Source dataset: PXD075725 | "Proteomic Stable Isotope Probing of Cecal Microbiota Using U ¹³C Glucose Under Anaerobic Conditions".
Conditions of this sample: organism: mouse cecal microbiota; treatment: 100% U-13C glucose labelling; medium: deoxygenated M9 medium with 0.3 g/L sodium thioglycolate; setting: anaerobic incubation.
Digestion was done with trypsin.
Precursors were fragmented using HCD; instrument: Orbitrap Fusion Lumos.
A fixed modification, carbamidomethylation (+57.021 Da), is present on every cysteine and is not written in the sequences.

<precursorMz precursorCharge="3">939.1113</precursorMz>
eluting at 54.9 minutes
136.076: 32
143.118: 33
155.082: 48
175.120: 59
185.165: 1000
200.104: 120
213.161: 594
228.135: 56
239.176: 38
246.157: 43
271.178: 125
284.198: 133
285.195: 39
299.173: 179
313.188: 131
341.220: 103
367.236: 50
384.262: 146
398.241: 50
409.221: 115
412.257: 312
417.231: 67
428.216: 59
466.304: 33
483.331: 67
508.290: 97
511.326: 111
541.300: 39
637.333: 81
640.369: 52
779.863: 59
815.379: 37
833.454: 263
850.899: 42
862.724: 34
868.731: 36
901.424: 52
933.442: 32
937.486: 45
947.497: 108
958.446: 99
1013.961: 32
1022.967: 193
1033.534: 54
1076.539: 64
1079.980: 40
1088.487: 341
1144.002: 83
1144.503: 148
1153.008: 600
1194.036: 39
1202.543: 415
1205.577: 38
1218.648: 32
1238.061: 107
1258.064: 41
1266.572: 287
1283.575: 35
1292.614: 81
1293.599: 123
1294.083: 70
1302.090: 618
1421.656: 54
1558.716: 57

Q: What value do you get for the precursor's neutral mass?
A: The value is 2814.312 Da, the product of (m/z − 1.00728) and 3.

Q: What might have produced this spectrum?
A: LVAGAVEMENTAAHESEENPVEVYAR - confident

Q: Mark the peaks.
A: immonium Y 136.076, y1+ 175.120, a2+ 185.165, int AGA 200.104, b2+ 213.161, int VAG 228.135, y2+ 246.157, b3+ 284.198, int VAGA 299.173, b4+ 341.220, a5+ 384.262, y3+ 409.221, b5+ 412.257, y7++ 417.231, a6+ 483.331, y4+ 508.290, b6+ 511.326, y5+ 637.333, b7+ 640.369, y13++ 779.863, y14++ 815.379, y7+ 833.454, y15++ 850.899, y16++ 901.424, precursor-NH3+++ 933.442, y8+ 947.497, y17++ 958.446, y18-H2O++ 1013.961, y18++ 1022.967, y9+ 1076.539, y19-NH3++ 1079.980, y19++ 1088.487, y20-H2O++ 1144.002, y20-NH3++ 1144.503, y20++ 1153.008, y21-NH3++ 1194.036, y21++ 1202.543, y10+ 1205.577, y22++ 1238.061, y23-NH3++ 1258.064, y23++ 1266.572, y11+ 1292.614, y24++ 1302.090, y12+ 1421.656, y13+ 1558.716

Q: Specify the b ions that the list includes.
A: b2, b3, b4, b5, b6 and b7.

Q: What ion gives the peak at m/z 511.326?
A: The peak at m/z 511.326 is the ion b6+, which here means the first 6 residues (LVAGAV), charge 1+.

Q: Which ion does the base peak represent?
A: That's a2+ at m/z 185.165, in other words the first 2 residues (LV), charge 1+, minus CO.

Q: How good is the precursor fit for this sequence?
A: -0.3 ppm, based on a calculated m/z of 939.1116.